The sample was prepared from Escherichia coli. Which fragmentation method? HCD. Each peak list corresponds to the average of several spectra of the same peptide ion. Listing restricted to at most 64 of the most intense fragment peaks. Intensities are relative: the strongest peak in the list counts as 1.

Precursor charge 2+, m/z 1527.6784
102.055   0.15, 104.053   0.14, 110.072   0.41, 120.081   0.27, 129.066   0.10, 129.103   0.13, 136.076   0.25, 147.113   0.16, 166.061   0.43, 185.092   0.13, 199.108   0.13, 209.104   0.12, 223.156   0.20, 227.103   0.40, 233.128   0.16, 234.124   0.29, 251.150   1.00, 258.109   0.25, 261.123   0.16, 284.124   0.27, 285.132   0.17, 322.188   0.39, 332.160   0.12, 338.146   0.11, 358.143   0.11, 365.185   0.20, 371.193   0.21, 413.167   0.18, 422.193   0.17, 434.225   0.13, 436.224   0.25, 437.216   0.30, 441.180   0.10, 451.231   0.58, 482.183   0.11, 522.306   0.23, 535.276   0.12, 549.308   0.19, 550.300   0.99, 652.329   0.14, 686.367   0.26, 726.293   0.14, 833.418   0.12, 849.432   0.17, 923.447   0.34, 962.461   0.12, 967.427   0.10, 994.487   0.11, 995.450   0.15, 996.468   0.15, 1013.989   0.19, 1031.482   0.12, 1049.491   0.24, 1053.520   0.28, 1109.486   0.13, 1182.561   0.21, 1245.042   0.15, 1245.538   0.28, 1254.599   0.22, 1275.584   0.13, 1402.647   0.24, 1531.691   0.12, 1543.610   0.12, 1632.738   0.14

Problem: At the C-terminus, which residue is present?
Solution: Lysine, symbol K.

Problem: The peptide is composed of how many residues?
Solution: The peptide is 27 residues long.

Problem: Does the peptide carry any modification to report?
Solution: Affirmative: oxidation on M13.

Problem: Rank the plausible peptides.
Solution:
- IHAEVPADESPEM[Oxidation]TEGYEGFYHLASMK [near certain]

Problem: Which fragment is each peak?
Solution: 251.15 = b(2), 550.30 = b(5), 451.23 = b(4), 110.07 = imm(H), 227.10 = PE internal, 322.19 = b(3), 437.22 = HAEV internal, 1053.52 = y(9), 284.12 = PAD internal, 120.08 = imm(F), 686.37 = y(6), 136.08 = imm(Y), 436.22 = y(4), 1402.65 = y(12), 1049.49 = b(10), 522.31 = a(5), 1182.56 = y(10), 365.19 = y(3), 223.16 = a(2), 549.31 = y(5), 413.17 = PADE internal, 849.43 = y(7), 147.11 = y(1), 102.06 = imm(E), 104.05 = imm(M), 1632.74 = y(14), 199.11 = PE-28 internal, 185.09 = SP internal, 1275.58 = b(12), 129.10 = y(1)-18, 209.10 = HA internal, 1531.69 = y(13), 833.42 = b(8), 962.46 = b(9), 1031.48 = b(10)-18, 338.15 = HAE internal

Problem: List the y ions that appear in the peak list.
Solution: y1, y3, y4, y5, y6, y7, y9, y10, y12, y13 and y14.

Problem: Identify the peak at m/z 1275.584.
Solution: The signal at m/z 1275.584 is annotated b(12): the first 12 residues (IHAEVPADESPE), charge 1+.